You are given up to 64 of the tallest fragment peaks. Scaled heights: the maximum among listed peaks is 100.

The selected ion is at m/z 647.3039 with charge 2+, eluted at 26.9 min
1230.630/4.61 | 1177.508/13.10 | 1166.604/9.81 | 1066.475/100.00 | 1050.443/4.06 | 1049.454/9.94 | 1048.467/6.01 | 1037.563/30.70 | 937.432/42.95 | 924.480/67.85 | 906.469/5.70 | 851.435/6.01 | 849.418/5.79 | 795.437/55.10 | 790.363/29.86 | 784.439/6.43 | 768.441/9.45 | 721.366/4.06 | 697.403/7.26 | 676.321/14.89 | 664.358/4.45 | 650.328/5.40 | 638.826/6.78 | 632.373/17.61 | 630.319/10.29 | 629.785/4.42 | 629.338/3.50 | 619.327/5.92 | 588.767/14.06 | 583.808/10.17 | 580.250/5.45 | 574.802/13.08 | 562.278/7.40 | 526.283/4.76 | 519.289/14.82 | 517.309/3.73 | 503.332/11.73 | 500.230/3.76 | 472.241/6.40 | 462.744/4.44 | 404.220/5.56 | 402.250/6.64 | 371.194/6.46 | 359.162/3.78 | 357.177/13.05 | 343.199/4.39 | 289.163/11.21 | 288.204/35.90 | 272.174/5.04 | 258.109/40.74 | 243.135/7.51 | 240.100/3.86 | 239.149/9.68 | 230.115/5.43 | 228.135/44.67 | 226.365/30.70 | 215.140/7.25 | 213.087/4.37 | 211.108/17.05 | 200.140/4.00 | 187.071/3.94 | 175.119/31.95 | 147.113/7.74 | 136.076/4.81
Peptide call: VQEFNNC(+57.02)LNR (prob. 99%)
Chemical formula: C53H84N18O18S | Precursor error: +0.1 ppm | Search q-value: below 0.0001 | Protein match: Inactive tyrosine-protein kinase PEAK1 (PEAK1, Q9H792) | Order not fixed by the main ion series: V1-Q2
Labelled peaks: 175.12 y1, 200.14 a2, 211.11 b2-NH3, 228.14 b2, 289.16 y2, 357.18 b3, 402.25 y3, 562.28 y4, 588.77 y9-H2O^2, 676.32 y5, 790.36 y6, 937.43 y7, 1048.47 y8-H2O, 1049.45 y8-NH3, 1066.48 y8, 1177.51 y9-NH3
Looks chimeric with: GAELEYESLKR/2 at m/z 647.84, with 258.11 b3, 371.19 b4, 503.33 y4, 632.37 y5, 795.44 y6, 924.48 y7, 1037.56 y8, 1166.60 y9

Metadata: Sample species: Homo sapiens. Sample details: strain: MCF7; material: cells; extract: pan-14-3-3 immunoprecipitation. Protease for the digest: trypsin. The instrument in this experiment was Orbitrap Exploris 480; ions were fragmented by HCD.